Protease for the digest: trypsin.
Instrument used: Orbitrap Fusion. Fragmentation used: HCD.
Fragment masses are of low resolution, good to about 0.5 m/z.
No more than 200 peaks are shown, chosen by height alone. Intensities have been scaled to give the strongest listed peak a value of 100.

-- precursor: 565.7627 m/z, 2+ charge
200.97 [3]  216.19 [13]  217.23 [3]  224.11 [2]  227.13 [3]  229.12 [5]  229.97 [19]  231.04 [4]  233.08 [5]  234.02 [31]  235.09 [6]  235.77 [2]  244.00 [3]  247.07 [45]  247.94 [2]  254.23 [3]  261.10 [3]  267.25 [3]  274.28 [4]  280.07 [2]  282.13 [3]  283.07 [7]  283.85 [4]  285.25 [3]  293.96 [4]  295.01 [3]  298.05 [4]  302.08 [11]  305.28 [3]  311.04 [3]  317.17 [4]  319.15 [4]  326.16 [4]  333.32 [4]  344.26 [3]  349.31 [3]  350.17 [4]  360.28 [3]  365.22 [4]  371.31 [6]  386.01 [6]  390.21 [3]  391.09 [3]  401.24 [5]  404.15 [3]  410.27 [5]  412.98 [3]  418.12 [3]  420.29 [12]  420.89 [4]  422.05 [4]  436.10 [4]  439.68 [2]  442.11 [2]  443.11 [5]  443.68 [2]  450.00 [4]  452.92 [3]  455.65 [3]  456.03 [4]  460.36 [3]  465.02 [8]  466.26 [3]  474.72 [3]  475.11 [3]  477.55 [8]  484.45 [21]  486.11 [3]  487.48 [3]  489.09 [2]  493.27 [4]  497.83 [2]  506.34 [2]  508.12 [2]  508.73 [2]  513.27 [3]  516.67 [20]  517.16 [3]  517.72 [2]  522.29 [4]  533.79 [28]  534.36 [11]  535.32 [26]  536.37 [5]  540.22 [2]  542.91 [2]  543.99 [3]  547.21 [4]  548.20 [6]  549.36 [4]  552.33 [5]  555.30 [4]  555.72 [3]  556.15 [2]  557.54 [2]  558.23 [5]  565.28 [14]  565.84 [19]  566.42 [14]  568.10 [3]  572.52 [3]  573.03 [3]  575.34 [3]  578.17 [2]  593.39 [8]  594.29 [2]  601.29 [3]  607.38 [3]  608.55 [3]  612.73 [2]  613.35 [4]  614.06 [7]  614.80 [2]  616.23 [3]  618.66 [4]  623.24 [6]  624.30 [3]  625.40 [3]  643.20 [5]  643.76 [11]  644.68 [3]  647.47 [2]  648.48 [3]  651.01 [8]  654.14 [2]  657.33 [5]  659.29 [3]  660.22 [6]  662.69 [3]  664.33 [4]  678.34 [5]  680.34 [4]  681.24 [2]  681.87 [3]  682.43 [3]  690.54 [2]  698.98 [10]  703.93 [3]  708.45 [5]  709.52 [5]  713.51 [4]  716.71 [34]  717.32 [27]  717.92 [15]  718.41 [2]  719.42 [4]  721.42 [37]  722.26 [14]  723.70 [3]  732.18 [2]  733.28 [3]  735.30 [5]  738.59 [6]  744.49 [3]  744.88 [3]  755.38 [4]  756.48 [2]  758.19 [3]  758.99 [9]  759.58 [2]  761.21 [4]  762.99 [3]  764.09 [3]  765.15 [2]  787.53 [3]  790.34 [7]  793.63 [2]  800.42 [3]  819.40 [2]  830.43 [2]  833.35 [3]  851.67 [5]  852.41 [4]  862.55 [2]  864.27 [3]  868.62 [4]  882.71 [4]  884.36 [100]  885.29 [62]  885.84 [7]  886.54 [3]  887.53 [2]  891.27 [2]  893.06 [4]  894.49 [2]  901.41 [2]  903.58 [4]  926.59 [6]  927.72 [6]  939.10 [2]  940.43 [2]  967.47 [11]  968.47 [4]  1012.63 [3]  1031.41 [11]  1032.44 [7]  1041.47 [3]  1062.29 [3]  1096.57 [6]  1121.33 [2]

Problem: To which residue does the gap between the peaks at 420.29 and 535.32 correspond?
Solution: Gap: 115.03 | Match: aspartate (D) | Residue mass: 115.03

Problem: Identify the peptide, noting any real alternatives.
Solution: VM(ox)YWDSVSK
Estimated confidence: 99%
Alternatives: -

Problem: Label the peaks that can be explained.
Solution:
m/z 234.02: y2
m/z 420.29: y4
m/z 535.32: y5
m/z 721.42: y6
m/z 884.36: y7
m/z 1031.41: y8
m/z 516.67: y8²⁺
m/z 247.07: b2
m/z 216.19: y2-H2O
m/z 536.37: y5 iso1
m/z 722.26: y6 iso1
m/z 885.29: y7 iso1
m/z 1032.44: y8 iso1

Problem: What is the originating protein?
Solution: Protein-lysine N-methyltransferase AT9943_LOCUS4789 (AT9943_LOCUS4789, A0A7G2E4J1), residues 259 to 267; number of other genes with the same peptide: 6.

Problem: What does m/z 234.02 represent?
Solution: Identity of m/z 234.02: y2 - the last 2 residues (SK), charge 1+.

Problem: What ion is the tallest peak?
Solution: m/z 884.36 = y7; the last 7 residues (YWDSVSK), charge 1+.